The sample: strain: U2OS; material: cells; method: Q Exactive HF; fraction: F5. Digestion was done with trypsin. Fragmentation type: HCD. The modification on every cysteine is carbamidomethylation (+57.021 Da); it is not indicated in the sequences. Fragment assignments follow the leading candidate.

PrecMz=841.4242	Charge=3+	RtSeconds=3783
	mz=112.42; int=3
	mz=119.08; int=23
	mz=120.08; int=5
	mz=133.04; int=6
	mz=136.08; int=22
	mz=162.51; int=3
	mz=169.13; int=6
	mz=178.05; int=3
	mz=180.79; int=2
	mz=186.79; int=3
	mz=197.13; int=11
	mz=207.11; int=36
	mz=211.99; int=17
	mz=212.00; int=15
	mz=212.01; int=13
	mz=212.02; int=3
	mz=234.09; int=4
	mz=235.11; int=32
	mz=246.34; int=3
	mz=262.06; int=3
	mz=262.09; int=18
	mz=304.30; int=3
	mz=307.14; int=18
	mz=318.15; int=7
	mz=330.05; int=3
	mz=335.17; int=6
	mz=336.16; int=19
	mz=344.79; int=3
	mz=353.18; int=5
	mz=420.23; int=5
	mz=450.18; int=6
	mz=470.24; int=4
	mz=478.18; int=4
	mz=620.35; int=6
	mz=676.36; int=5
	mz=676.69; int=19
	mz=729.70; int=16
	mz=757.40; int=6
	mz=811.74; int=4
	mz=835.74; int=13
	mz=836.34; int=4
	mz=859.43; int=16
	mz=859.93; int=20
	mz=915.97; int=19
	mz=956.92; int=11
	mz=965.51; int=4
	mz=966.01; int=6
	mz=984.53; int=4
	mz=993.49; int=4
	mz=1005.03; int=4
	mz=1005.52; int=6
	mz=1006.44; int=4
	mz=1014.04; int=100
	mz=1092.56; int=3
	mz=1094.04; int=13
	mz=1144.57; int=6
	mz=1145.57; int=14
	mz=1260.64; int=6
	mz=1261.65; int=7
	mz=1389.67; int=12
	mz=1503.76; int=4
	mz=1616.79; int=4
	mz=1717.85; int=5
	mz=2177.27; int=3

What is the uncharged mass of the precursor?
Evaluating 3 × (m/z − 1.00728) gives 2521.251 Da.

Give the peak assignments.
- imm. F, 120.08
- imm. C(cam), 133.04
- imm. Y, 136.08
- internal PV-CO, 169.13
- internal PV, 197.13
- a2, 207.11
- internal TC-CO, 234.09
- b2, 235.11
- internal TC, 262.09
- y2, 307.14
- b3-H2O, 318.15
- b3, 336.16
- y3, 420.23
- internal CPVI, 470.24
- b4-H2O, 478.18
- y5, 620.35
- y18^3, 729.70
- y6, 757.40
- parent-NH3^3, 835.74
- y14^2, 859.43
- y14^2 M+1, 859.93
- y15^2, 915.97
- y16^2, 965.51
- y16^2 M+1, 966.01
- y8, 984.53
- y17-H2O^2, 1005.03
- y17-NH3^2, 1005.52
- y17^2, 1014.04
- y18^2, 1094.04
- y19^2, 1144.57
- y10, 1260.64
- y10 M+1, 1261.65
- y11, 1389.67
- y13, 1616.79
- y14, 1717.85

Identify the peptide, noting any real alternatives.
AYTCPVITNLEFEVQHSIICK (confident)